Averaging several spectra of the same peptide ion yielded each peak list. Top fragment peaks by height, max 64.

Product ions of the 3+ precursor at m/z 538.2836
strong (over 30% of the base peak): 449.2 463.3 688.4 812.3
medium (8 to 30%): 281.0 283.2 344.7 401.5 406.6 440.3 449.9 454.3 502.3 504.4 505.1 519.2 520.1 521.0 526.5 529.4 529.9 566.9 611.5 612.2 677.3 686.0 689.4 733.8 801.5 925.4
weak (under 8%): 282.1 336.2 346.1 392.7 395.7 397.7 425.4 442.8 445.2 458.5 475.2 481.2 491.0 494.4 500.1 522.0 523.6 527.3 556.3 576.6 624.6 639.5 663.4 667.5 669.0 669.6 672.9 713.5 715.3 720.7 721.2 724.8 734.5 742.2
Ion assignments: 344.7 y6++ | 401.5 y7++ | 406.6 b7++ | 449.9 y8-H2O++ | 454.3 b8-H2O++ | 463.3 b8++ | 504.4 y4 | 520.1 b9++ | 688.4 y6 | 689.4 y6 M+1 | 733.8 y13++ | 801.5 y7 | 812.3 b7 | 925.4 b8
Leading candidate: M(ox)GLEHLDILAELSR, 0.90
Modified residues: oxidation on M1
Calculated mass: 1611.8290 Da
Matched intensity: 45%
Bonds covered: 5 of 13
Residues whose order the peaks leave open: G2-D7, E11-R14

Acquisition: The sample was sourced from Rattus norvegicus. MS/MS fragmentation: CID. Fragment tolerance: 0.5 m/z.